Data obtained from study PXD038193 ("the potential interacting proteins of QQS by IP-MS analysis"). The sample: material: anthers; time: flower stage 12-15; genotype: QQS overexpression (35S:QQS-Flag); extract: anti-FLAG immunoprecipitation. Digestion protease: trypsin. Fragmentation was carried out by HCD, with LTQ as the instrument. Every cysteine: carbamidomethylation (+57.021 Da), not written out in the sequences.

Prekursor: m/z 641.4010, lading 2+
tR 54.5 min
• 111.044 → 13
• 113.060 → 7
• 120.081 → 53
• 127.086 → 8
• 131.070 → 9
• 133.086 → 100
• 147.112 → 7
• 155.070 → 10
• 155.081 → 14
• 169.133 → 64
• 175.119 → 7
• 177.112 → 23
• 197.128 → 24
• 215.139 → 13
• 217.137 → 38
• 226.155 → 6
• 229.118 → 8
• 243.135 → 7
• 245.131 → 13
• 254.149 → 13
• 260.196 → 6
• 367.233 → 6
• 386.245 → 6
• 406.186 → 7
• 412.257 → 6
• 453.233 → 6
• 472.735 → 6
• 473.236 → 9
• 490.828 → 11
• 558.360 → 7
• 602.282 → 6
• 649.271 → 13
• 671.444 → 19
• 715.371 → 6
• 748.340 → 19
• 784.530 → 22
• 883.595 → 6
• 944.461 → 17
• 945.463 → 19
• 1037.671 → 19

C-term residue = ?
K, lysine.

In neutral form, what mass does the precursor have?
1280.787 Da; that is (m/z − 1.00728) times 2.

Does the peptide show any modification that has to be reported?
The answer is no.

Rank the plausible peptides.
#1 LMGPVILNAILK (secure)

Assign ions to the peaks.
217.137 is a2 | 784.530 is y7 | 1037.671 is y10 | 671.444 is y6 | 254.149 is int(GPV) | 245.131 is b2 | 490.828 is y9++ | 147.112 is y1 | 558.360 is y5 | 883.595 is y8 | 260.196 is y2 | 367.233 is int(GPVI) | 412.257 is int(ILNA)
Another precursor seems to contribute: EIVEMILFPVVNEACR (3+), giving 175.119 is y1 | 243.135 is b2 | 406.186 is y3 | 602.282 is b5 | 649.271 is y5 | 715.371 is b6 | 748.340 is y6 | 944.461 is y8